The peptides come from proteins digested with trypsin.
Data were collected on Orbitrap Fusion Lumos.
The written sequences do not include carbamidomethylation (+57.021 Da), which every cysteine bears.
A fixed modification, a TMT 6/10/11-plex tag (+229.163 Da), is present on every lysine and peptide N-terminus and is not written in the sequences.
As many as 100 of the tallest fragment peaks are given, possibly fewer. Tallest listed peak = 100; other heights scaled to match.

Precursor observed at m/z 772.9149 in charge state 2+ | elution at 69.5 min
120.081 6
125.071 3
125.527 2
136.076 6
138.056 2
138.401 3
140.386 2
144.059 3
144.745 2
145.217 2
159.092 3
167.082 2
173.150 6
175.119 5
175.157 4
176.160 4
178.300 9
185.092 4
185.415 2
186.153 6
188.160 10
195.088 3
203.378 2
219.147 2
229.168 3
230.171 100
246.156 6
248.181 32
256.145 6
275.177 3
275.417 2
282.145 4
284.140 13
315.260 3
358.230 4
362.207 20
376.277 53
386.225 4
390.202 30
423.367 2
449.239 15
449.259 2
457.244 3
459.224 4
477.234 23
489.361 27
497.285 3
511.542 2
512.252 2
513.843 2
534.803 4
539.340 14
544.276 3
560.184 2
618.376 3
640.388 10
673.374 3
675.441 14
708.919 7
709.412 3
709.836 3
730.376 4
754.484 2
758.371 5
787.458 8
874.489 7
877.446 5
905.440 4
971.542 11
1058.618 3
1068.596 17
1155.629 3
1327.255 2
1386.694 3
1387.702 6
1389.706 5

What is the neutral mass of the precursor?
1543.815 Da, from (m/z − 1.00728) × 2.

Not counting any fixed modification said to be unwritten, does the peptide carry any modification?
No, none to report.

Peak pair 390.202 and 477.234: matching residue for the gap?
Peak-to-peak difference 87.032; matches serine (S), residue mass 87.032.

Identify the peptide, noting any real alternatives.
CSPPSFTYK [99%]

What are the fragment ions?
- 376.277: y(1)
- 539.340: y(2)
- 640.388: y(3)
- 787.458: y(4)
- 874.489: y(5)
- 971.542: y(6)
- 1068.596: y(7)
- 534.803: y(7)++
- 1155.629: y(8)
- 390.202: b(1)
- 477.234: b(2)
- 758.371: b(5)
- 905.440: b(6)
- 459.224: b(2)-H2O
- 362.207: a(1)
- 449.239: a(2)
- 730.376: a(5)
- 877.446: a(6)
- 282.145: internal-SPP
- 120.081: immonium F
- 136.076: immonium Y
- 230.171: tag ion